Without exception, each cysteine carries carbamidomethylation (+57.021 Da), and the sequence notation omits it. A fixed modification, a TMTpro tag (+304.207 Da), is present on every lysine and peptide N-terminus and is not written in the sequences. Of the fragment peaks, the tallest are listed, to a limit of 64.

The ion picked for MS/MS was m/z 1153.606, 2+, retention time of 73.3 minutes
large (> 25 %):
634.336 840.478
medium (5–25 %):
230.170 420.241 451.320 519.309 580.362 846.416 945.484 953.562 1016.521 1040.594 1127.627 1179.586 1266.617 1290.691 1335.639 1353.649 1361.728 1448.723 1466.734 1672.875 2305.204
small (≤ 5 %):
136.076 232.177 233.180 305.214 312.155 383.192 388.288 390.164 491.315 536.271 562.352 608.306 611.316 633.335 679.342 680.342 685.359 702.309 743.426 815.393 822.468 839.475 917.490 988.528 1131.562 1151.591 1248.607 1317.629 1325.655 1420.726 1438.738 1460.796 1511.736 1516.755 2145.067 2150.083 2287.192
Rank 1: DVDPDVAYSSIPYEK 99%
Matched intensity: 84%; Cleavages seen: 13 of 14; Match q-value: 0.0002; Organism: Rattus norvegicus
Labelled peaks: 451.320 is y1 | 580.362 is y2 | 743.426 is y3 | 840.478 is y4 | 953.562 is y5 | 1040.594 is y6 | 1127.627 is y7 | 1290.691 is y8 | 1361.728 is y9 | 1460.796 is y10 | 1672.875 is y12 | 420.241 is b1 | 519.309 is b2 | 634.336 is b3 | 846.416 is b5 | 945.484 is b6 | 1016.521 is b7 | 1179.586 is b8 | 1266.617 is b9 | 1353.649 is b10 | 1466.734 is b11 | 562.352 is y2-H2O | 822.468 is y4-H2O | 1248.607 is b9-H2O | 1335.639 is b10-H2O | 1448.723 is b11-H2O | 491.315 is a2 | 917.490 is a6 | 988.528 is a7 | 1151.591 is a8 | 1325.655 is a10 | 1438.738 is a11 | 312.155 is int(VDP) | 383.192 is int(PDVA) | 390.164 is int(PYE) | 136.076 is imm. Y | 305.214 is tag ion

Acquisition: This one is from Rattus norvegicus. Peptides were produced with trypsin as the protease. The measurements were made on Q Exactive HF.